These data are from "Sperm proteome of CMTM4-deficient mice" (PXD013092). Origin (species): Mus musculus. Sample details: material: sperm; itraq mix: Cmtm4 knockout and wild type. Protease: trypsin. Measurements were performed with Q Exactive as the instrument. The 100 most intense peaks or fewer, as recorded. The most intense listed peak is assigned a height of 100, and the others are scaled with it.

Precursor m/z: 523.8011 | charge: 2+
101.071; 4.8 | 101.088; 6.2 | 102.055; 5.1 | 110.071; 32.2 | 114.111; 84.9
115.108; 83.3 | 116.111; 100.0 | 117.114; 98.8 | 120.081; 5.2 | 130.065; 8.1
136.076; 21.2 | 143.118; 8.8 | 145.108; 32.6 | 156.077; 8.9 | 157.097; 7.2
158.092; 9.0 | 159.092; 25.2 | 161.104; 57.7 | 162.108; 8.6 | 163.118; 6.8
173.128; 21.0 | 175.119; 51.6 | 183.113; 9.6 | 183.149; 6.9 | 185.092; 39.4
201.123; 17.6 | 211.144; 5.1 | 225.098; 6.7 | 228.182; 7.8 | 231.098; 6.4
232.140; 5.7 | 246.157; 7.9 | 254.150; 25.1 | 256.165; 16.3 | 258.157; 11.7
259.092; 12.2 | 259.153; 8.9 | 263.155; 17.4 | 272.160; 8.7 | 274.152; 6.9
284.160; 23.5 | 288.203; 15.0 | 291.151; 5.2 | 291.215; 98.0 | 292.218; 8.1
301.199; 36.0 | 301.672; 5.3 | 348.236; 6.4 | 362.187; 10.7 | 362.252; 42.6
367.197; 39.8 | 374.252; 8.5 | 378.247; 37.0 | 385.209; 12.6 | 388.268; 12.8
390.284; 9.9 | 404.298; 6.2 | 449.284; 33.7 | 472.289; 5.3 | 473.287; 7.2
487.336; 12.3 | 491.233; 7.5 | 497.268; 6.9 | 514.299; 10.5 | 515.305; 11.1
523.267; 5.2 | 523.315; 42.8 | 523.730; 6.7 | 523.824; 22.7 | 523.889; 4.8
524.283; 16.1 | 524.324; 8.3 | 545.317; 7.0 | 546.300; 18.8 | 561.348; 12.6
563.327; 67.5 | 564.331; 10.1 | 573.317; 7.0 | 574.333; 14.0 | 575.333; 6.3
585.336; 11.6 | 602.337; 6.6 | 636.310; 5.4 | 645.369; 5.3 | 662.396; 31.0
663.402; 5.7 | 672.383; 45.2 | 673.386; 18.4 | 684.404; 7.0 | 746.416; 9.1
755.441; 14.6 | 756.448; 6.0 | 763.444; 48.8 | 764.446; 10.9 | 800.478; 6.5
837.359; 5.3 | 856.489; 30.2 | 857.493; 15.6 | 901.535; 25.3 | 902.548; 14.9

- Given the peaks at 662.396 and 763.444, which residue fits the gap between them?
  Observed difference: 101.048. Matching residue: threonine (T). Residue mass: 101.048.

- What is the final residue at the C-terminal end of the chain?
  It is lysine (K).

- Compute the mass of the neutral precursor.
  It is 1045.588 Da, since (m/z − 1.00728) × 2 gives that value.

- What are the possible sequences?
  1) [Acetyl]-AAVTVNSAK[iTRAQ4plex], probability 0.99

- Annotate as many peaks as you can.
  291.215 -> y1; 362.252 -> y2; 449.284 -> y3; 563.327 -> y4; 662.396 -> y5; 763.444 -> y6; 185.092 -> b2; 284.160 -> b3; 385.209 -> b4; 545.317 -> y4-H2O; 546.300 -> y4-NH3; 645.369 -> y5-NH3; 746.416 -> y6-NH3; 367.197 -> b4-H2O; 157.097 -> a2; 256.165 -> a3; 254.150 -> int AVT-H2O; 272.160 -> int AVT; 145.108 -> tag ion; 114.111 -> reporter; 115.108 -> reporter; 116.111 -> reporter; 117.114 -> reporter; 292.218 -> y1 M+1; 564.331 -> y4 M+1; 663.402 -> y5 M+1; 764.446 -> y6 M+1

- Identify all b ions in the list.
  b2, b3 and b4.